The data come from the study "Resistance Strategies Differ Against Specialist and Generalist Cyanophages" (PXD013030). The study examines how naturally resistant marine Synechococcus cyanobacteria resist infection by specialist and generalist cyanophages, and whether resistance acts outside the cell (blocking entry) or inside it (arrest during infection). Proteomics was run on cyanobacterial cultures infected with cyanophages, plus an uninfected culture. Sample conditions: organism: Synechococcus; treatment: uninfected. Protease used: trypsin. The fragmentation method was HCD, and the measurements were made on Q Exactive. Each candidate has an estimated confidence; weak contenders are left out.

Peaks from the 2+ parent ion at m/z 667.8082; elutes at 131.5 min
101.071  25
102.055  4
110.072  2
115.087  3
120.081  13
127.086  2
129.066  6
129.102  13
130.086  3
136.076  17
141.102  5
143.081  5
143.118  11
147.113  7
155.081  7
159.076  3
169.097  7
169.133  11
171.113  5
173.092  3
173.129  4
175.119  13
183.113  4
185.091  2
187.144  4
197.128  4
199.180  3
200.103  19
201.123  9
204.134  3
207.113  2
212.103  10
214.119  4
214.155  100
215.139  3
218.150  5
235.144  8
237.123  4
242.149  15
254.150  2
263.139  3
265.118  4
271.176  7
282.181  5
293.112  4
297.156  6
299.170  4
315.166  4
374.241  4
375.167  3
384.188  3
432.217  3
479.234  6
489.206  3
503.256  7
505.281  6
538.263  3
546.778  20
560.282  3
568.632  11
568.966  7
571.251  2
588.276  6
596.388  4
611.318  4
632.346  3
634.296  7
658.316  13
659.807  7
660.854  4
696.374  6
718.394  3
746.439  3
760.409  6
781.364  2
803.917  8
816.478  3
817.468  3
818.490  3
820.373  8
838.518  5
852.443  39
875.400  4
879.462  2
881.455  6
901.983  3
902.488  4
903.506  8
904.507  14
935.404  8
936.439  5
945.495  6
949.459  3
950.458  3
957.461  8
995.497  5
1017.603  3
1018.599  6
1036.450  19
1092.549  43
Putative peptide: GAAVTDWMAQER
Chance of being right: 0.99
Modifications: none; Calculated monoisotopic mass: 1333.6085 Da; Backbone bonds with an ion: 9 of 11
Peak labels: 175.119 [y1], 432.217 [y3], 503.256 [y4], 634.296 [y5], 820.373 [y6], 935.404 [y7], 1036.450 [y8], 129.066 [b2], 200.103 [b3], 299.170 [b4], 101.071 [a2], 271.176 [a4], 102.055 [immonium E]